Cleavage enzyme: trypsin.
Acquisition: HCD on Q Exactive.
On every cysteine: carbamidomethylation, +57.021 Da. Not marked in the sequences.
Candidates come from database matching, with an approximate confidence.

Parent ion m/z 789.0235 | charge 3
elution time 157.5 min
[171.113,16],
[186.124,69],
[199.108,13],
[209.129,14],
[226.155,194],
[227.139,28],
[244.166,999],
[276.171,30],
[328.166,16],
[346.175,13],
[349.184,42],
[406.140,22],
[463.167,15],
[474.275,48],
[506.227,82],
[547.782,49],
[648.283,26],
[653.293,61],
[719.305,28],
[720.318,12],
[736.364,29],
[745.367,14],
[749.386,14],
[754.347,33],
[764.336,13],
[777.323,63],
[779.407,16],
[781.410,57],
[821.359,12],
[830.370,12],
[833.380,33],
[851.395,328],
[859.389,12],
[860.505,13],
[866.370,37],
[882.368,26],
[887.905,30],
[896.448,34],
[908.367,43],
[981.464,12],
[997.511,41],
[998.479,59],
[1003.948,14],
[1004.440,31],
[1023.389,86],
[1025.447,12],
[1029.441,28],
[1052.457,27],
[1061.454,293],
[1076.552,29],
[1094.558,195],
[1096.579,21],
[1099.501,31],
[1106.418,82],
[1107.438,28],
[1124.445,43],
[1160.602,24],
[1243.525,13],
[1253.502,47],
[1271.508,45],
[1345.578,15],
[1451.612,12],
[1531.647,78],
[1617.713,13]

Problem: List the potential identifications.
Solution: [-17.0265]-QMYGKGEMDTFPTFKFDDPK
Match confidence: 99%
Alternative assignments: n/a

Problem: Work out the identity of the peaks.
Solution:
244.166 y2+
1061.454 b18++
1094.558 y9+
226.155 y2-H2O+
1023.389 b9+
1106.418 b10-H2O+
506.227 internal KFDD
186.124 internal GK
777.323 b7+
547.782 y9++
474.275 internal PTFK
1253.502 b11-H2O+
1271.508 b11+
908.367 b8+
1124.445 b10+
997.511 y8+
896.448 y7+
887.905 y15++
276.171 internal FK
1076.552 y9-H2O+
736.364 internal PTFKFD
227.139 y2-NH3+
1052.457 b18-H2O++
648.283 b6+
406.140 b3+
328.166 internal TFP-H2O
171.113 internal PT-CO
463.167 b4+
749.386 y6+
1003.948 b17++
199.108 internal PT
346.175 internal TFP
1451.612 b13-H2O+
859.389 y14++

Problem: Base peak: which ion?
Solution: At m/z 244.166: y2+, corresponding to the last 2 residues (PK), charge 1+.